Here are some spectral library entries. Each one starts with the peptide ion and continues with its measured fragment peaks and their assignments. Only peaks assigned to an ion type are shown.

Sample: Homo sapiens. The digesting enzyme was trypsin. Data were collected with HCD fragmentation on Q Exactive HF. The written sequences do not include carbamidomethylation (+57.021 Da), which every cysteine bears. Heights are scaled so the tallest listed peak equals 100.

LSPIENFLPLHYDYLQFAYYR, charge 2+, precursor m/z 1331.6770
  183.149,8 <int PI-CO>
  211.144,5 <int PI>
  280.166,3 <b3-H2O>
  298.177,4 <b3>
  340.189,8 <int PIE>
  454.231,6 <int PIEN>
  501.246,3 <y3>
  572.287,4 <y4>
  601.299,8 <int PIENF>
  637.324,3 <b6-NH3>
  714.387,5 <int PIENFL>
  719.352,5 <y5>
  783.405,3 <b7-H2O>
  784.389,7 <b7-NH3>
  801.415,8 <b7>
  847.410,5 <y6>
  874.930,5 <y13 2+>
  914.501,5 <b8>
  931.469,5 <y14 2+>
  960.489,5 <y7>
  1062.024,3 <y16 2+>
  1062.534,5 <y16 2+ M+1>
  1123.560,15 <y8>
  1126.548,3 <y17 2+>
  1231.625,13 <y19 2+>
  1238.586,8 <y9>
  1322.663,4 <parent-H2O 2+>
  1323.167,10 <parent-NH3 2+>
  1401.658,18 <y10>
  1538.714,17 <y11>
  1651.797,5 <y12>
  1748.854,100 <y13>
  2009.010,5 <y15>
  2123.042,5 <y16>
Posterior probability: 99%

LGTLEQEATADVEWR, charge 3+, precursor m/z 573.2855
  158.092,11 <y1-NH3>
  159.092,16 <W immonium>
  171.113,19 <b2>
  175.119,55 <y1>
  254.151,15 <b3-H2O>
  272.160,15 <b3>
  288.119,67 <int TAD>
  361.199,57 <y2>
  490.245,42 <y3>
  496.276,12 <b5-H2O>
  589.308,55 <y4>
  642.343,12 <b6>
  704.336,100 <y5>
  771.389,17 <b7>
  775.368,70 <y6>
  876.419,63 <y7>
  925.456,11 <b9-H2O>
  929.443,17 <y8-H2O>
  947.453,19 <y8>
  1058.492,11 <y9-H2O>
Posterior probability: 99%

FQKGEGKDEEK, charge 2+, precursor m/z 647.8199
  120.081,69 <F immonium>
  129.103,94 <y1-H2O>
  130.087,9 <y1-NH3>
  147.113,27 <y1>
  258.146,12 <y2-H2O>
  259.111,17 <b2-NH3>
  276.132,49 <b2>
  324.167,8 <b6 2+>
  387.190,9 <y3-H2O>
  405.198,9 <y3>
  510.255,47 <y9 2+>
  520.218,9 <y4>
  565.280,14 <y10-H2O 2+>
  565.771,23 <y10-NH3 2+>
  574.282,10 <y10 2+>
  590.297,10 <b5>
  630.291,41 <b6-NH3>
  638.809,49 <parent-H2O 2+>
  705.341,20 <y6>
  834.377,11 <y7>
  873.400,21 <b8-NH3>
  891.407,98 <y8>
  1001.485,12 <b9-H2O>
  1019.499,100 <b9>
  1148.525,10 <b10>
Posterior probability: 99%

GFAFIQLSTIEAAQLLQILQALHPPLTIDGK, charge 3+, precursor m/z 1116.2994
  242.150,13 <int IQ>
  276.134,49 <b3>
  319.163,6 <y3>
  355.235,5 <int IQL>
  389.219,14 <int FIQ>
  395.207,17 <a4>
  423.201,24 <b4>
  508.290,16 <a5>
  533.294,6 <y5>
  536.287,12 <b5>
  636.349,5 <y12-H2O 2+>
  637.353,7 <int PPLTID>
  664.345,7 <b6>
  743.430,6 <y7>
  777.430,11 <b7>
  822.474,9 <y15 2+>
  840.482,100 <y8>
  959.527,4 <y9-H2O>
  977.541,21 <y9>
  1035.115,6 <y19 2+>
  1070.623,5 <y20 2+>
  1071.123,9 <y20 2+ M+1>
  1090.625,8 <y10>
  1135.159,13 <y21 2+>
  1161.668,16 <y11>
  1242.222,7 <y23 2+>
  1272.704,9 <y12-NH3>
  1285.734,17 <y24 2+>
  1286.235,36 <y24 2+ M+1>
  1289.709,11 <y12>
  1342.285,9 <y25 2+>
  1342.781,25 <y25 2+ M+1>
  1402.802,24 <y13>
  1406.311,8 <y26 2+>
  1406.808,16 <y26 2+ M+1>
  1462.844,5 <y27 2+>
  1515.896,16 <y14>
  1626.943,9 <y15-NH3>
  1643.955,15 <y15>
  1757.033,17 <y16>
  1870.139,10 <y17>
Posterior probability: 99%